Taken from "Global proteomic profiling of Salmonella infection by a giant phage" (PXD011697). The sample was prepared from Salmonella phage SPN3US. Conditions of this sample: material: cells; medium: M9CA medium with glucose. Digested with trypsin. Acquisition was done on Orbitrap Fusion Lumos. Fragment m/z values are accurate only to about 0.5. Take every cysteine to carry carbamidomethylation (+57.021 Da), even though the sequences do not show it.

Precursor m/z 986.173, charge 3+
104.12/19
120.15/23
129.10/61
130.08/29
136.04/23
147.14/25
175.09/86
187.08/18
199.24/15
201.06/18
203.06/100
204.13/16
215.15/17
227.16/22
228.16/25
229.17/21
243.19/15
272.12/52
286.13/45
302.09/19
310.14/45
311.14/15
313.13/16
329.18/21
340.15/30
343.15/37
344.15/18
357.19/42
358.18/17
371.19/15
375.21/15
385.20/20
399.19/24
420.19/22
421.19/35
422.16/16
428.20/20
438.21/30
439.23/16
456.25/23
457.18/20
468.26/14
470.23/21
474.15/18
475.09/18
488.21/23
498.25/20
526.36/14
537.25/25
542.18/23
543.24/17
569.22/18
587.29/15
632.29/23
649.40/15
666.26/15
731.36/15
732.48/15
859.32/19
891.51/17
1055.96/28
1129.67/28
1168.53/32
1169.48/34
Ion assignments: 104.12 imm M | 120.15 imm F | 129.10 y1-H2O | 136.04 imm Y | 147.14 y1 | 175.09 a2 | 203.06 b2 | 302.09 b3 | 310.14 y2 | 420.19 y3-H2O | 421.19 y3-NH3 | 438.21 y3 | 456.25 b5-H2O | 474.15 b5 | 537.25 y4 | 569.22 b6-H2O | 587.29 b6 | 666.26 y5 | 1168.53 y9
Assignment: MAVGDLLFTLDNVDGVKPELYEVQYK
Match confidence: very likely
Chemical formula: C135H210N30O42S
Intensity explained: 39%
Backbone bonds with an ion: 10 of 25
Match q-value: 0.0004
From protein: Uncharacterized protein (SPN3US_0055, G5DEE8)
Stretches of unproven order: M1-A2, G4-D5, L7-K17, P18-Y21